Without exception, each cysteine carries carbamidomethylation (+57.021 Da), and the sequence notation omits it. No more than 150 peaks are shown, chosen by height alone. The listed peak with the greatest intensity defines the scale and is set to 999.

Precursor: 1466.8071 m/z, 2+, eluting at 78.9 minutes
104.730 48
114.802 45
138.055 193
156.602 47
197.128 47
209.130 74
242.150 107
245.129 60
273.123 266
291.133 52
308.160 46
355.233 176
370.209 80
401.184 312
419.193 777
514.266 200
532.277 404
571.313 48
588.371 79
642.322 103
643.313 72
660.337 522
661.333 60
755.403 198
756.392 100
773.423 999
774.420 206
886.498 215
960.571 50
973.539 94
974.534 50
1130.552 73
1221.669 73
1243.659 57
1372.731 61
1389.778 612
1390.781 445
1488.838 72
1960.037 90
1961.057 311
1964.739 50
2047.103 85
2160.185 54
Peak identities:
588.371,y5
960.571,y9
1221.669,y11
1389.778,y13
1488.838,y14
1960.037,y19
2047.103,y20
2160.185,y21
291.133,b2
419.193,b3
532.277,b4
660.337,b5
773.423,b6
886.498,b7
973.539,b8
1372.731,y13-NH3
273.123,b2-H2O
401.184,b3-H2O
514.266,b4-H2O
642.322,b5-H2O
643.313,b5-NH3
755.403,b6-H2O
756.392,b6-NH3
197.128,internal-VP
242.150,internal-QL
355.233,internal-LQL
370.209,internal-QLQ
774.420,b6 13C
974.534,b8 13C
1390.781,y13 13C
Rank 1: (+42.01)-TFQLQLLSPSSSIVPAFNTGTITQVIK (40%)

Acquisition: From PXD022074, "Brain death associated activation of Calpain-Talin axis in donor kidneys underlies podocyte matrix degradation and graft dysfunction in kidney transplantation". Origin (species): Homo sapiens. Sample conditions: run type: fraction series; material: kidney cortex biopsy, pooled; fraction: gel slice 08. Proteolytic enzyme: trypsin. Data were collected on Q Exactive HF.